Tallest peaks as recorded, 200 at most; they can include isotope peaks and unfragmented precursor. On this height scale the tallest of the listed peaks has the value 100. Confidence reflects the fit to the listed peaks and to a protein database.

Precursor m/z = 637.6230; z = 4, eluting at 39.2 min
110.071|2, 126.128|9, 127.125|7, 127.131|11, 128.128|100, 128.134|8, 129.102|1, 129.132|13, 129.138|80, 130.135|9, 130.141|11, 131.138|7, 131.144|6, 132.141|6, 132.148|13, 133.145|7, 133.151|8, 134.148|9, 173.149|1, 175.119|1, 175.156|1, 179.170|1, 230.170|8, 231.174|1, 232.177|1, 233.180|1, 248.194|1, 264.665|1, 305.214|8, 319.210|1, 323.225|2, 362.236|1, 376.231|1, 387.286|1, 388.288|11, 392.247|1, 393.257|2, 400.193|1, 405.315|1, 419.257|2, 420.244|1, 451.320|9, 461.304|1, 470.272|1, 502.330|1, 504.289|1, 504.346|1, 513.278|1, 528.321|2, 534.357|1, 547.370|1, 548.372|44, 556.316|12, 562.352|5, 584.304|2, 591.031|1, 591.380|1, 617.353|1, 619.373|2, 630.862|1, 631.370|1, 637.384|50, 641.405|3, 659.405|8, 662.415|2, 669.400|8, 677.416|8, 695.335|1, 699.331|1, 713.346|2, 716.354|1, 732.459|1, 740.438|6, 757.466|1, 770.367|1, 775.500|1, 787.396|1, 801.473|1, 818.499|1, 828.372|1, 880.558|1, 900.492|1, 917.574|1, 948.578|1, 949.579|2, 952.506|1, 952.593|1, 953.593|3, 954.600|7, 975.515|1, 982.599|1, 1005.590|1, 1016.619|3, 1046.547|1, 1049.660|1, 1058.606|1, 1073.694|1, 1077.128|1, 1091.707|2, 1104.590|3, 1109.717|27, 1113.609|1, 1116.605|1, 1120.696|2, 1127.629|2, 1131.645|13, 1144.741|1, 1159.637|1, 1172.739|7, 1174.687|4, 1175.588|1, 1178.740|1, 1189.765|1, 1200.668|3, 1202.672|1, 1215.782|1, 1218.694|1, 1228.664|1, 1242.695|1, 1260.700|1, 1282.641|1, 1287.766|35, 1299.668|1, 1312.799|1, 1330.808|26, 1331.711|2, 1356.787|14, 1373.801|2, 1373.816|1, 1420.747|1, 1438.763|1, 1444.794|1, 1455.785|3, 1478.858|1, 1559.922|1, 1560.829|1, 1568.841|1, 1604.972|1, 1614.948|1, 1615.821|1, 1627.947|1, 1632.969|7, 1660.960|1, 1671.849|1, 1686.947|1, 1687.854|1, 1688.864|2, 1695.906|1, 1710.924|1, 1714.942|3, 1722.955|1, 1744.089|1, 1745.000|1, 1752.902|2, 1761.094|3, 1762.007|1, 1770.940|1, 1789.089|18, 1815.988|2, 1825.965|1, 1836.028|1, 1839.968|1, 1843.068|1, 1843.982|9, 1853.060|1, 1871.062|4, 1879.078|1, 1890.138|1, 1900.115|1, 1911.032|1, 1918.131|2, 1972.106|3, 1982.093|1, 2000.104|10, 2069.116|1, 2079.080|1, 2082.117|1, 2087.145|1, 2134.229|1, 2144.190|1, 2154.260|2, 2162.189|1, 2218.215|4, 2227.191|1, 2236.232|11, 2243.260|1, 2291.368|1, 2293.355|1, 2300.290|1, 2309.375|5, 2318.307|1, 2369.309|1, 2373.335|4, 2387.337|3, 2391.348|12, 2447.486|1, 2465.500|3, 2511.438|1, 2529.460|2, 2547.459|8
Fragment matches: y1 +K(tmtpro) at 451.32; y2 +P at 548.37; y3 +E at 677.42; y4 +K(tmtpro) at 1109.72; y5 +C(triox) at 1260.70; y5++ at 630.86; y8 +AK(tmtpro)D at 1879.08; b1 +(tmtpro)-G at 362.24; b2 +G at 419.26; b3 +H at 556.32; b4 +I at 669.40; b5 +A at 740.44; b6 +K(tmtpro) at 1172.74; b7 +D at 1287.77; b8 +C(triox) at 1438.76; b9 +K(tmtpro) at 1871.06; b10 +E at 2000.10; y3-H2O at 659.41; y4-H2O at 1091.71; y5-H2O at 1242.70; b8-H2O at 1420.75; b9-H2O at 1853.06; b10-H2O at 1982.09; a3 at 528.32; a4 at 641.41; a6 at 1144.74; a9 at 1843.07; a10 at 1972.11; precursor at 2547.46; internal AK(tmtpro) at 504.35; internal K(tmtpro)E-CO at 534.36; internal K(tmtpro)E at 562.35; internal C(triox)K(tmtpro) at 584.30; internal AK(tmtpro)D at 619.37; internal C(triox)K(tmtpro)E-H2O at 695.34; internal K(tmtpro)DC(triox) at 699.33; internal C(triox)K(tmtpro)E at 713.35; internal IAK(tmtpro)D at 732.46; internal AK(tmtpro)DC(triox) at 770.37; internal DC(triox)K(tmtpro)E at 828.37; immonium H at 110.07; cleaved tag at 305.21; tag reporter at 126.13; tag reporter at 127.13; tag reporter at 127.13; tag reporter at 128.13; tag reporter at 128.13; tag reporter at 129.13; tag reporter at 129.14; tag reporter at 130.14; tag reporter at 130.14; tag reporter at 131.14; tag reporter at 131.14; tag reporter at 132.14; tag reporter at 132.15; tag reporter at 133.15; tag reporter at 133.15; tag reporter at 134.15
Putative peptide: (tmtpro)-GGHIAK(tmtpro)DC(triox)K(tmtpro)EPK(tmtpro)
Assignment confidence: 0.90
Mods: a TMTpro tag on the N-terminus, a TMTpro tag on K6, trioxidation on C8, a TMTpro tag on K9 and a TMTpro tag on K12
Formula: C86[13C]28H191N21[15N]8O32S
Calculated monoisotopic mass: 2546.4633 Da
Precursor error: -0.2 ppm
Bond coverage: 11 of 11
Neutral mass: 2546.463 Da
Order taken from the database: none

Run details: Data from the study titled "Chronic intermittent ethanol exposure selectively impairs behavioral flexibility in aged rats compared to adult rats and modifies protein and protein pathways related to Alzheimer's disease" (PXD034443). Source organism: Rattus norvegicus. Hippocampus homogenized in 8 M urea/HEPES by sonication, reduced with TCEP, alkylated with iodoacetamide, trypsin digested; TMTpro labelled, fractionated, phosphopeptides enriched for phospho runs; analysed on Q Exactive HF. Sample details: material: hippocampus; time: young adult (8 weeks old at start); tmt mix: ethanol gavage and water gavage rats; fraction: 8. Digestion protease: trypsin. Instrument = Q Exactive HF.